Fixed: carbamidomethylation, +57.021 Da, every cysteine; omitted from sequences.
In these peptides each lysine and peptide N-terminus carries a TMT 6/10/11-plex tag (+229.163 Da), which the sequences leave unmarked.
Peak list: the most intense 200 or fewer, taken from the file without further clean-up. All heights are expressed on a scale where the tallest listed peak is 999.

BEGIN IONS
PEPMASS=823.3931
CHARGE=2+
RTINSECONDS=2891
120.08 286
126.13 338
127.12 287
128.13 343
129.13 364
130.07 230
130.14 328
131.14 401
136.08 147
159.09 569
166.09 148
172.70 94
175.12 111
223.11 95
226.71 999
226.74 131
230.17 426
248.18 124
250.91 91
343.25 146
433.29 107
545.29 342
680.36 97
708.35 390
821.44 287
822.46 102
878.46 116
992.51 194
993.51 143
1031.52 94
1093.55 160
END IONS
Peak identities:
- 166.09: y1
- 223.11: y2
- 545.29: b2
- 708.35: b3
- 821.44: b4
- 878.46: b5
- 992.51: b6
- 1093.55: b7
- 680.36: a3
- 120.08: immonium F
- 136.08: immonium Y
- 159.09: immonium W
- 230.17: whole tag
- 126.13: tag reporter
- 127.12: tag reporter
- 128.13: tag reporter
- 129.13: tag reporter
- 130.14: tag reporter
- 131.14: tag reporter
- 993.51: b6 13C
Rank 1: WEYIGNTWGSGF, 0.99
Chemical formula: C76[13C]4H105N16[15N]O21
Monoisotopic mass: 1644.7775 Da
Precursor mass error: -3.6 ppm
Backbone bonds with an ion: 8 of 11
Precursor neutral mass: 1644.772 Da

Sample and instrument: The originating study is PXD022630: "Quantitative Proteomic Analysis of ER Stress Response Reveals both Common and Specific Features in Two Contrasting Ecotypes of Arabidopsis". Origin (species): Arabidopsis thaliana. Recorded for this sample: material: whole seedlings. Digest: trypsin. Instrument: Q Exactive, HCD.